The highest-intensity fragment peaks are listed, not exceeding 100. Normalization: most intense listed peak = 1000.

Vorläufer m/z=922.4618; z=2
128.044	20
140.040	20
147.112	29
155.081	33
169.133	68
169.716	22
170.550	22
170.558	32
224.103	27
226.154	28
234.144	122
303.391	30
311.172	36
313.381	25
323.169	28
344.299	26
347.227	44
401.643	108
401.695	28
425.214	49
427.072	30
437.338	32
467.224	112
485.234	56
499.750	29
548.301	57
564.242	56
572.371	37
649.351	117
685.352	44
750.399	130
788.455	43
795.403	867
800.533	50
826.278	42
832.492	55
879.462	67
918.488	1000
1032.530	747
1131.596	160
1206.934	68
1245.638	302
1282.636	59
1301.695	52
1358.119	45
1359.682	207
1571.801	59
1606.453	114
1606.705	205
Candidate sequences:
1. SGSGPVNNVNPATTSNISK	0.99
Modifications: none
Calculated monoisotopic mass: 1842.9072 Da
Intensity explained: 57%
Cleavages seen: 11 of 18
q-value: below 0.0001
Residues whose order the peaks leave open: S1-V6, P11-A12, S15-N16
Fragment matches: y1 (147.112), int. GP (155.081), y2 (234.144), int. PVN (311.172), y3 (347.227), int. PVNN (425.214), b6-H2O (467.224), b6 (485.234), y5 (548.301), y6 (649.351), y7 (750.399), y9 (918.488), y10 (1032.530), y11 (1131.596), y12 (1245.638), y13 (1359.682)

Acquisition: Organism of origin: Schistosoma mansoni. Reanalysis of shotgun proteomics data from dissected esophageal fragments of adult Schistosoma mansoni worms, aimed at characterising esophageal gland proteins (such as MEG proteins) as potential vaccine antigens. The original design compared esophageal fragments with the posterior male body as a reference proteome. Experimental condition: material: esophageal fragment of adult worm; time: adult, 45 days after mouse infection. Protein digestion was performed with trypsin. Acquisition was done on Q Exactive HF.